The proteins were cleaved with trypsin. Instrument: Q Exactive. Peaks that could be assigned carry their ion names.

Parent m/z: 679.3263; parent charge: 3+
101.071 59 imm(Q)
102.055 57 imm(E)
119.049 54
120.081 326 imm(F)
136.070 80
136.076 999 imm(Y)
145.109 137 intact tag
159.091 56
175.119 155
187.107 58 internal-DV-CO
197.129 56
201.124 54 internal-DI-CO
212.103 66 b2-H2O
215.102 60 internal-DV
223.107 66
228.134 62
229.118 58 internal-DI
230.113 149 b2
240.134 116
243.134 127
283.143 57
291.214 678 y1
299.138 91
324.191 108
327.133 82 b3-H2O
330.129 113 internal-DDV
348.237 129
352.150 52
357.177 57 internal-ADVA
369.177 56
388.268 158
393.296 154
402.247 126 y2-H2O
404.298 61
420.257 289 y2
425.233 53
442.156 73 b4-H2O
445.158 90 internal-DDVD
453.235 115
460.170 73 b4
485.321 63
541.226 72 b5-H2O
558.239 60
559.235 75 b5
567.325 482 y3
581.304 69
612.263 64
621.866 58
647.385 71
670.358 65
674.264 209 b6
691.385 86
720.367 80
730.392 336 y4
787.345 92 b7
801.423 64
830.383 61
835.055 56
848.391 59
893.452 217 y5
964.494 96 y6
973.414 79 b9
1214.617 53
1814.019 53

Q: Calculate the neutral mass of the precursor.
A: Subtract 1.00728 from the m/z and multiply the result by 3: 2034.957 Da.

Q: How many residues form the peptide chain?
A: Length: 16 residues.

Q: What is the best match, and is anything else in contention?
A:
1. TQDDVDIADVAYYFEK(+144.10), probability 99%